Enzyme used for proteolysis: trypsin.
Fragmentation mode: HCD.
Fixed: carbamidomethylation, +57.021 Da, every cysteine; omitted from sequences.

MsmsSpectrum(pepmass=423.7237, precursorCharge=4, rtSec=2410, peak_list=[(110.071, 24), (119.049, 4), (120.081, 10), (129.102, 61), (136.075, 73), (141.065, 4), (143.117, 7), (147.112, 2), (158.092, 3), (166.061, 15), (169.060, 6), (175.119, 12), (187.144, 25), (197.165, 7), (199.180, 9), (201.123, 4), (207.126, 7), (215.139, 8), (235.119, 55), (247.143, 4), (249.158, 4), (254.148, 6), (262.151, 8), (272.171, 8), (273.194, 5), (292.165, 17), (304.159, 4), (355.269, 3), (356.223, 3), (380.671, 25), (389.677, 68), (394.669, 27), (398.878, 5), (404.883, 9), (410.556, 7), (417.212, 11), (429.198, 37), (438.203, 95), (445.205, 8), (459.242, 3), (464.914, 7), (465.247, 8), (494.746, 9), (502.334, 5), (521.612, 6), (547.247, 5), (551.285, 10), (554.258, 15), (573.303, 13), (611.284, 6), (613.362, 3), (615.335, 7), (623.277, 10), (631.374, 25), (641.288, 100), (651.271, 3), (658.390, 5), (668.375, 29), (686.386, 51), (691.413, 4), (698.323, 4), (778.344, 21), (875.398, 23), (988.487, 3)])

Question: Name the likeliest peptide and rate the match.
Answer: EGLYKLLPHSEYSR (prob. 0.99)

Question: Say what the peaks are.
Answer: H immonium at 110.071, Y immonium at 136.075, y1-NH3 at 158.092, b2-H2O at 169.060, y1 at 175.119, internal PH-CO at 207.126, internal PH at 235.119, y2 at 262.151, internal YK at 292.165, internal KLL at 355.269, y6-H2O²⁺ at 380.671, y6²⁺ at 389.677, y10³⁺ at 410.556, y7-H2O²⁺ at 429.198, y7²⁺ at 438.203, b4-H2O at 445.205, y11³⁺ at 464.914, y11³⁺ isotope at 465.247, y8²⁺ at 494.746, y13³⁺ at 521.612, y9²⁺ at 551.285, y4 at 554.258, b5-H2O at 573.303, y10²⁺ at 615.335, y5-H2O at 623.277, y5 at 641.288, b6-H2O at 686.386, y6 at 778.344, y7 at 875.398, y8 at 988.487